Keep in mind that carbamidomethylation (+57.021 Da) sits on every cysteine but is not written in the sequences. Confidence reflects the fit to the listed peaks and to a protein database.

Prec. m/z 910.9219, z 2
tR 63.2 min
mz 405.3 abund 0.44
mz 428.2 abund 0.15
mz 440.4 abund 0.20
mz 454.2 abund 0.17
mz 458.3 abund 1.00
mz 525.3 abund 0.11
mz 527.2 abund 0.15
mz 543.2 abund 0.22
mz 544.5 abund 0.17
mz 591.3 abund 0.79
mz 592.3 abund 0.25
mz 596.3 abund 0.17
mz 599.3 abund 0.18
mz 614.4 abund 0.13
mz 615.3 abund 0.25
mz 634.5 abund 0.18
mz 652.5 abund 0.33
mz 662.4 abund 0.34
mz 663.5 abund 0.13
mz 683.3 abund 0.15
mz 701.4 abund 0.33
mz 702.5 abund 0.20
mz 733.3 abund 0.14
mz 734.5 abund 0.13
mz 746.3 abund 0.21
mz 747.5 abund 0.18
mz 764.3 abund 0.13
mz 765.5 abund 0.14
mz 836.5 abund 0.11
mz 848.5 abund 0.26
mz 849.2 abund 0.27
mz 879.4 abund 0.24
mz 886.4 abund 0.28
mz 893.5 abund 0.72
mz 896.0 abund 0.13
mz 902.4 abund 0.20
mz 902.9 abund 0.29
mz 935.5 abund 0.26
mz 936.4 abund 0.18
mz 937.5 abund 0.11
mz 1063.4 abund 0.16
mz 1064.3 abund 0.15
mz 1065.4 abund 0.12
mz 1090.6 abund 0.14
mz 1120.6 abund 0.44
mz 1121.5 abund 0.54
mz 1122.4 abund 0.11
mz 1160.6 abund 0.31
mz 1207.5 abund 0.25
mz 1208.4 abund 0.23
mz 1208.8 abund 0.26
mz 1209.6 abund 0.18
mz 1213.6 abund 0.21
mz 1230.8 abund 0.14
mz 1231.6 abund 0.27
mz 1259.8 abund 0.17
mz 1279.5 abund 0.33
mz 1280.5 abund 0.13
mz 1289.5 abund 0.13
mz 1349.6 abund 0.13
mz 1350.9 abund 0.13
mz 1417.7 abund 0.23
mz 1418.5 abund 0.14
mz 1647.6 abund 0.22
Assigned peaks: 405.3 is y3; 591.3 is y5; 662.4 is y6; 733.3 is y7; 848.5 is y8; 935.5 is y9; 1063.4 is y10; 1120.6 is y11; 1207.5 is y12; 1349.6 is y14; 543.2 is b6; 614.4 is b7; 701.4 is b8; 886.4 is b10; 1230.8 is b14; 454.2 is b5-H2O; 525.3 is b6-H2O; 596.3 is b7-H2O; 683.3 is b8-H2O; 1213.6 is b14-NH3; 592.3 is y5 isotope; 663.5 is y6 isotope; 936.4 is y9 isotope; 1208.4 is y12 isotope
Best match: SAAELAASGQSDAAGEMVR (0.99)
PTMs: none
Calculated monoisotopic mass: 1819.8370 Da
Mass error: -4.3 ppm
Explained intensity: 39%
Bonds covered: 11 of 18
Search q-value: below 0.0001
Protein match: Uncharacterized protein (AB1Y20_018170, A0AB34JN93)
Residues: 437-455
Organism: Prymnesium parvum
Observed mass: 1819.829 Da

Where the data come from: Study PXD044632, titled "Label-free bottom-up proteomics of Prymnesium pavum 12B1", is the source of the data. The sample was taken from Prymnesium parvum. Sample details: strain: 12B1; material: lyophilized cell pellet; extract: tryptic peptides (urea/SDS lysate). The protease used was trypsin. The instrument in this experiment was Orbitrap Fusion; ions were fragmented by CID. MS2 resolution: low (0.5 m/z tolerance).